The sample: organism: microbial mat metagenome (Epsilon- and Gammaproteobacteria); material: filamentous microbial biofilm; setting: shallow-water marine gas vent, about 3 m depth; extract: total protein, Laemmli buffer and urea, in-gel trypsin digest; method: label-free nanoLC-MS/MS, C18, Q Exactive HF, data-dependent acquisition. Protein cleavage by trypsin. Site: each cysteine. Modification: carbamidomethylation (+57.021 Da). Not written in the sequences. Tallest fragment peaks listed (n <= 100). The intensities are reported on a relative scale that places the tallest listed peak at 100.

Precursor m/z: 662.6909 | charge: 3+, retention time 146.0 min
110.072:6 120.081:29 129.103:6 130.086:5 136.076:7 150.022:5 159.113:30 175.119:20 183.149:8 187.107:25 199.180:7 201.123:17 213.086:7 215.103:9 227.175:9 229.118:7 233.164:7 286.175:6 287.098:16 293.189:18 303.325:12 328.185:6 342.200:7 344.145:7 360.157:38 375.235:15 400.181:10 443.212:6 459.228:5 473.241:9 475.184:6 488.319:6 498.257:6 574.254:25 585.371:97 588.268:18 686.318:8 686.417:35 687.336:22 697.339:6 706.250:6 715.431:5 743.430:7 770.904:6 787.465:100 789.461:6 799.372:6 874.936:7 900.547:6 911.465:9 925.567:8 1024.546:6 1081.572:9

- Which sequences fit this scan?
  VDIDMIIGNDITTPISIR [high]

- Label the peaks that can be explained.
  - y1, 175.119
- y3, 375.235
- y4, 488.319
- y5, 585.371
- y5(2+), 293.189
- y6, 686.417
- y7, 787.465
- y8, 900.547
- b2, 215.103
- b3, 328.185
- b4, 443.212
- b5, 574.254
- b6, 687.336
- a2, 187.107
- internal-II-CO, 199.180
- internal-IS, 201.123
- internal-II, 227.175
- internal-DI, 229.118
- internal-GND, 287.098
- internal-DID, 344.145
- internal-IDM, 360.157
- internal-IGND, 400.181
- internal-IDMI, 473.241
- internal-DIDM, 475.184

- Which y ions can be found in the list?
  y1, y3, y4, y5, y6, y7 and y8.

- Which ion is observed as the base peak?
  For m/z 787.465, the assignment is y7: the last 7 residues (TTPISIR), charge 1+.

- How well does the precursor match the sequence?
  The expected m/z is 662.6907, making the error +0.3 ppm.